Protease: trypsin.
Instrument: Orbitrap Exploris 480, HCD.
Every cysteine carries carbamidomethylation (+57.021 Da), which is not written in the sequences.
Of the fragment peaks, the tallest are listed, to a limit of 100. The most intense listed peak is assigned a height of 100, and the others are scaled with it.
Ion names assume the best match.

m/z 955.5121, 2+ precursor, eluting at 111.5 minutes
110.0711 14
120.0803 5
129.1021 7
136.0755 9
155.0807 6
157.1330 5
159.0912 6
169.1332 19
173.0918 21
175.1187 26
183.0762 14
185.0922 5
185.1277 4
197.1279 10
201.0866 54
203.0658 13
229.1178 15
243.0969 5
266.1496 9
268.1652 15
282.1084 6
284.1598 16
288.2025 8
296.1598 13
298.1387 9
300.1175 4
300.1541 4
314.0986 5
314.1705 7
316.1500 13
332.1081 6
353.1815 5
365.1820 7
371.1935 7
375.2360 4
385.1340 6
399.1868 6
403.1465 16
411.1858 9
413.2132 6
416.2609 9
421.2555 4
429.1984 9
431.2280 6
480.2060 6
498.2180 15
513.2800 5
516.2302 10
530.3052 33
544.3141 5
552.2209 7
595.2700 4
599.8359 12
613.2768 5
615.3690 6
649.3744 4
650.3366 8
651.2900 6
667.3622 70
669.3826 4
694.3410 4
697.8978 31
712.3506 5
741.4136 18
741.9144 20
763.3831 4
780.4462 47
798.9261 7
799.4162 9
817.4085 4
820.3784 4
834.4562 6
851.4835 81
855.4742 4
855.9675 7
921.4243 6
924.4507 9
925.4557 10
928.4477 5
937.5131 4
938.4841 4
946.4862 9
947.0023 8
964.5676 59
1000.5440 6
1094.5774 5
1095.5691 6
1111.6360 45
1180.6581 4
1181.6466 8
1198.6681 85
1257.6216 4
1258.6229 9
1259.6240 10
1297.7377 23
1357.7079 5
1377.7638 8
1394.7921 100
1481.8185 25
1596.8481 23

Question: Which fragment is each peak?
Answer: imm(H) at 110.0711, imm(F) at 120.0803, int(AI-CO) at 157.1330, int(PV-CO) at 169.1332, a(2) at 173.0918, y(1) at 175.1187, b(2)-H2O at 183.0762, int(SP) at 185.0922, int(AI) at 185.1277, int(PV) at 197.1279, b(2) at 201.0866, int(DS) at 203.0658, int(ID) at 229.1178, int(SPV-H2O) at 266.1496, int(DSP-H2O) at 282.1084, int(SPV) at 284.1598, y(2) at 288.2025, b(3)-H2O at 296.1598, int(IDS-H2O) at 298.1387, int(DSP) at 300.1175, int(AID) at 300.1541, b(3) at 314.1705, int(IDS) at 316.1500, int(SPVS) at 371.1935, int(DSPV) at 399.1868, b(4)-H2O at 411.1858, y(3) at 416.2609, b(4) at 429.1984, int(PVSF) at 431.2280, b(5)-H2O at 498.2180, y(4)-NH3 at 513.2800, b(5) at 516.2302, y(4) at 530.3052, int(PVSFL) at 544.3141, b(6)-H2O at 595.2700, y(10)^2+ at 599.8359, b(6) at 613.2768, y(11)^2+ at 649.3744, y(5)-NH3 at 650.3366, y(5) at 667.3622, b(7)-H2O at 694.3410, y(12)^2+ at 697.8978, b(7) at 712.3506, y(13)^2+ at 741.4136, y(13)^2+ 13C at 741.9144, y(6) at 780.4462, y(14)^2+ at 798.9261, y(7)-NH3 at 834.4562, y(7) at 851.4835, y(15)^2+ at 855.4742, b(9)-H2O at 928.4477, p-NH3^2+ at 947.0023, y(8) at 964.5676, y(9) at 1111.6360, y(10)-H2O at 1180.6581, y(10)-NH3 at 1181.6466, y(10) at 1198.6681, y(11) at 1297.7377, y(12)-NH3 at 1377.7638, y(12) at 1394.7921, y(13) at 1481.8185, y(14) at 1596.8481

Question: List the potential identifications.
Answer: EAIDSPVSFLALHNQIR
Estimated confidence: high
Runners-up: none found

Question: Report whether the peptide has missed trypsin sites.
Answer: No site was missed.

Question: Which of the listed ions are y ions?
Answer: y1, y2, y3, y4, y5, y6, y7, y8, y9, y10, y11, y12, y13, y14 and y15.

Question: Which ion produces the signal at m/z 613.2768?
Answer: m/z 613.2768 is b(6): the first 6 residues (EAIDSP), charge 1+.

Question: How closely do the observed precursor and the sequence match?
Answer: Calc. m/z 955.5102, error +2.0 ppm.